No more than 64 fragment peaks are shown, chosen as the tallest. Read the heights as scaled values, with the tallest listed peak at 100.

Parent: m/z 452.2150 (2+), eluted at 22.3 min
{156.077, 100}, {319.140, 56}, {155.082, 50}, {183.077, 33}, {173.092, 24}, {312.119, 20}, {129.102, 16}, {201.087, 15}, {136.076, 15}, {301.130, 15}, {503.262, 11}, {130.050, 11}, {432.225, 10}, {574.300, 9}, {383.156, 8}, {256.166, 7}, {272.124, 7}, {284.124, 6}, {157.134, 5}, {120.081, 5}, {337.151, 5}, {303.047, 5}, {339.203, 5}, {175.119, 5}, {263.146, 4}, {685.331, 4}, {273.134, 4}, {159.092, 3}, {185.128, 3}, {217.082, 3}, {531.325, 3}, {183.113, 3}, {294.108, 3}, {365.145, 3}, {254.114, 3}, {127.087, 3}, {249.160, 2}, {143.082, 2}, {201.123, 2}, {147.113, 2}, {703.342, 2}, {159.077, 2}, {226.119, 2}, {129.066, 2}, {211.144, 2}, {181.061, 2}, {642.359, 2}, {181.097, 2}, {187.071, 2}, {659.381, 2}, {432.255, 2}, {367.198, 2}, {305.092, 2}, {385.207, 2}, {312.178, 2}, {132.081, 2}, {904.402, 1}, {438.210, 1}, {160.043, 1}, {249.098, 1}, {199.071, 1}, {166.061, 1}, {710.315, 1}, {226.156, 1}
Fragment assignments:
- y1 +H, 156.077
- y2 +Y, 319.140
- y3 +I, 432.225
- y4 +A, 503.262
- y5 +A, 574.300
- y6 +E, 703.342
- b2 +EA, 201.087
- y2-H2O, 301.130
- y6-H2O, 685.331
- b2-H2O, 183.077
- b3-H2O, 312.119
- b4-H2O, 383.156
- a2, 173.092
- internal AA, 143.082
- internal AI-CO, 157.134
- internal AI, 185.128
- internal AEA-H2O, 254.114
- internal AAI, 256.166
- internal AEA, 272.124
- internal EAAI, 385.207
- imm(Y), 136.076
Hits:
1. EAEAAIYH (prob. 99%)
Elemental formula: C40H58N10O14; Error: +2.3 ppm; Intensity explained: 66%; Bond coverage: 6 of 7; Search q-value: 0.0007; Taxon: Homo sapiens; Residues whose order the peaks leave open: E1-A2

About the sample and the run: Taxon: Homo sapiens. Human gut organoids were induced to form enteroendocrine cells by transient NEUROG3 expression to map the hormones and peptides these cells secrete. Conditioned media from forskolin-stimulated organoids were split by a 10 kDa filter, and the endogenous peptide filtrate was analysed by LC-MS. Ileal enteroendocrine organoid secretomes are compared with control organoids in triplicate. Sample details: material: organoid conditioned medium; treatment: forskolin; dose: 10 µM; time: 24 h secretion after 5 days differentiation; extract: 10 kDa filtrate, endogenous peptides. Protease for the digest: trypsin. MS/MS on Q Exactive HF, fragmentation by HCD.